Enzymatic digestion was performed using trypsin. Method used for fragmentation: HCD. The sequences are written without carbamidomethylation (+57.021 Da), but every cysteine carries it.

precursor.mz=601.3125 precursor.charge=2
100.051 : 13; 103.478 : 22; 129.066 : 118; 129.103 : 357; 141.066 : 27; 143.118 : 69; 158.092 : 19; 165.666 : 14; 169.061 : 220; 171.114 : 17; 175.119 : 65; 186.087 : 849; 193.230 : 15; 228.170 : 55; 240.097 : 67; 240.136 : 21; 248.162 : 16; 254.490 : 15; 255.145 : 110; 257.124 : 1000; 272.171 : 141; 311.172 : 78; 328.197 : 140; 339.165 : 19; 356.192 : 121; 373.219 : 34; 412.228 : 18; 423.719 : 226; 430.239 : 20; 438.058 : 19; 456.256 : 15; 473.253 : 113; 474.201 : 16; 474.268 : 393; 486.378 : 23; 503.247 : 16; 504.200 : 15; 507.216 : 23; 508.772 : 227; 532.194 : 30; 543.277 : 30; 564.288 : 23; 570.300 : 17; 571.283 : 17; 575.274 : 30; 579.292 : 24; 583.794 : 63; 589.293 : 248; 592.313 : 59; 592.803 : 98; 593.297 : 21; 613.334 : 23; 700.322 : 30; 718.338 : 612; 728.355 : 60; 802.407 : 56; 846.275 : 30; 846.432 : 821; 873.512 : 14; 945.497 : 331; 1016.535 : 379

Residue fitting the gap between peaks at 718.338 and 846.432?
Delta = 128.094; match: lysine (K) (residue mass 128.095).

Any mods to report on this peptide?
No, none to report.

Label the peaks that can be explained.
175.12 y1 +R, 272.17 y2 +P, 373.22 y3 +T, 474.27 y4 +T, 589.29 y5 +D, 718.34 y6 +E, 846.43 y7 +K, 423.72 y7^2, 945.50 y8 +V, 473.25 y8^2, 1016.54 y9 +A, 508.77 y9^2, 186.09 b2 +GQ, 257.12 b3 +A, 356.19 b4 +V, 613.33 b6 +KE, 728.36 b7 +D, 255.15 y2-NH3, 456.26 y4-H2O, 571.28 y5-H2O, 700.32 y6-H2O, 564.29 y10-NH3^2, 169.06 b2-NH3, 240.10 b3-NH3, 339.17 b4-NH3, 158.09 a2, 328.20 a4, 592.31 p-H2O^2, 592.80 p-NH3^2, 143.12 AV-CO internal, 171.11 AV internal, 228.17 VK internal

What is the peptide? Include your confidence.
1. GQAVKEDTTPR, 99%

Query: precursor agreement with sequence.
The calculated m/z comes out at 601.3122, for an error of +0.5 ppm.

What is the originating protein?
Testis-specific H1 histone (H1-7, Q75WM6), residues 218 to 228.

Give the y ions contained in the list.
y1, y2, y3, y4, y5, y6, y7, y8 and y9.

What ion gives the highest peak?
The peak at m/z 257.124 is b3: the first 3 residues (GQA), charge 1+.